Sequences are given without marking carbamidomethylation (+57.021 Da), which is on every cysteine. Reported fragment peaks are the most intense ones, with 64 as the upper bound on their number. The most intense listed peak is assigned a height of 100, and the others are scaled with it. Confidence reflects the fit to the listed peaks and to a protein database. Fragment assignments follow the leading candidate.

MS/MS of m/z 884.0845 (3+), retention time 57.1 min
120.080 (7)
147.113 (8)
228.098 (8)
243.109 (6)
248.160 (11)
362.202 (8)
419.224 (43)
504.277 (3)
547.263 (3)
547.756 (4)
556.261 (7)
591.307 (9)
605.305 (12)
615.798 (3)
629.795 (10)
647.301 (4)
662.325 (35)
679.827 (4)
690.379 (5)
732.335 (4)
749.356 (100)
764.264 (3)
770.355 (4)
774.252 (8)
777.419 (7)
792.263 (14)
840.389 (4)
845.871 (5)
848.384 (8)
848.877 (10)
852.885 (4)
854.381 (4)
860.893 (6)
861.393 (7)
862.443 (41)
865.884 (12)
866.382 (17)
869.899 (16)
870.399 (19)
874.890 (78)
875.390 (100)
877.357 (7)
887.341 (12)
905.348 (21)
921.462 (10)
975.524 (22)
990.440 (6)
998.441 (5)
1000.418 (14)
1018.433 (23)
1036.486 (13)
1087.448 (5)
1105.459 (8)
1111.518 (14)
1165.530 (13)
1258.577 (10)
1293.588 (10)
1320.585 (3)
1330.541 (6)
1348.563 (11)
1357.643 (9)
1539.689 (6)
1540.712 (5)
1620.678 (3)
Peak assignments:
504.277 → y4
591.307 → y5 +S
690.379 → y6 +V
777.419 → y7 +S
921.462 → y9 +GS
1036.486 → y10 +D
1165.530 → y11 +E
1293.588 → y12 +Q
647.301 → y12^2
770.355 → y14^2 +FV
243.109 → b2 +NQ
998.441 → b9
1111.518 → b10 +I
556.261 → b10^2
1258.577 → b11 +F
629.795 → b11^2
1357.643 → b12 +V
547.263 → b10-18^2
547.756 → b10-17^2
120.080 → imm F
Peptide: NQAPSHDFTIFVQEDGSSVSTLDR, confident
Mods: none
Monoisotopic mass: 2649.2307 Da
Precursor error: +0.4 ppm
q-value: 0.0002
Precursor neutral mass: 2649.232 Da
Order not fixed by the main ion series: N1-Q2, A3-T9, G16-S17, T21-R24

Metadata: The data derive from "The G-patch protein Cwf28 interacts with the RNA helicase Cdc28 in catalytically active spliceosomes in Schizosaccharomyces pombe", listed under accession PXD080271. The biological source of the sample is Schizosaccharomyces pombe. Sample details: strain: h- cwf28-TAP::KanMX4; genotype: Cwf28 C-terminally TAP-tagged; material: tandem affinity purification eluate from cells; treatment: bait: Cwf28-TAP; medium: YE + 5S, 32 °C; extract: tandem affinity purification, tryptic digest. The digesting enzyme was trypsin. Acquired on LTQ Orbitrap Elite with HCD.